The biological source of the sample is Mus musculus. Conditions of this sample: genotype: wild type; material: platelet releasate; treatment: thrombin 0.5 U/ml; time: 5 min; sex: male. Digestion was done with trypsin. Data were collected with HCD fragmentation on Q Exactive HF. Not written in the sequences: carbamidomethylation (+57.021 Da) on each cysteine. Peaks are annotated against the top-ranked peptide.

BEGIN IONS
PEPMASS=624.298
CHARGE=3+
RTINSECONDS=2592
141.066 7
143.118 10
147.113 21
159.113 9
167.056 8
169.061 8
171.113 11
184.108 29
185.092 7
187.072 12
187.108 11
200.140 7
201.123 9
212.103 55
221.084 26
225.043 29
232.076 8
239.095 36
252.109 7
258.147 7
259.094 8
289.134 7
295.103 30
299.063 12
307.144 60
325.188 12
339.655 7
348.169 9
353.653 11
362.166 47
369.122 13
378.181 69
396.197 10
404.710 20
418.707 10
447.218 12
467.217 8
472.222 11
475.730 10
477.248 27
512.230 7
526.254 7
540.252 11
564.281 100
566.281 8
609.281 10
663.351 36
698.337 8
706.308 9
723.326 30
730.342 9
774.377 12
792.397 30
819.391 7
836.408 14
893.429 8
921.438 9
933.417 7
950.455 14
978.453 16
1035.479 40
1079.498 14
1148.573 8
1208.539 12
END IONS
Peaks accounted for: 147.113 [y1], 307.144 [y2], 378.181 [y3], 477.248 [y4], 564.281 [y5], 663.351 [y6], 792.397 [y7], 921.438 [y8], 978.453 [y9], 1035.479 [y10], 1148.573 [y11], 212.103 [b2], 325.188 [b3], 472.222 [b4], 609.281 [b5], 723.326 [b6], 362.166 [b6(2+)], 836.408 [b7], 418.707 [b7(2+)], 893.429 [b8], 447.218 [b8(2+)], 950.455 [b9], 475.730 [b9(2+)], 1079.498 [b10], 540.252 [b10(2+)], 1208.539 [b11], 289.134 [y2-18], 774.377 [y7-18], 706.308 [b6-17], 353.653 [b6-17(2+)], 819.391 [b7-17], 933.417 [b9-17], 467.217 [b9-17(2+)], 184.108 [a2], 143.118 [internal-LG-28], 159.113 [internal-VS-28], 169.061 [internal-GE-18], 171.113 [internal-LG], 187.072 [internal-GE], 187.108 [internal-VS], 232.076 [internal-AC], 252.109 [internal-HN], 258.147 [internal-SVA], 259.094 [internal-EE], 512.230 [internal-NLM(+15.99)H]
First choice: (+26.02)-ANLM(+15.99)HNLGGEEVSVACK [85%]; or other [15%]
Modifications: an acetaldehyde adduct on the N-terminus and oxidation on M4; Calculated monoisotopic mass: 1869.8713 Da; Bond coverage: 15 of 16; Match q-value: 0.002; Source protein: Alpha-2-HS-glycoprotein (Ahsg, P29699); Organism: Mus musculus; Observed mass: 1869.872 Da; Order taken from the database: A1-N2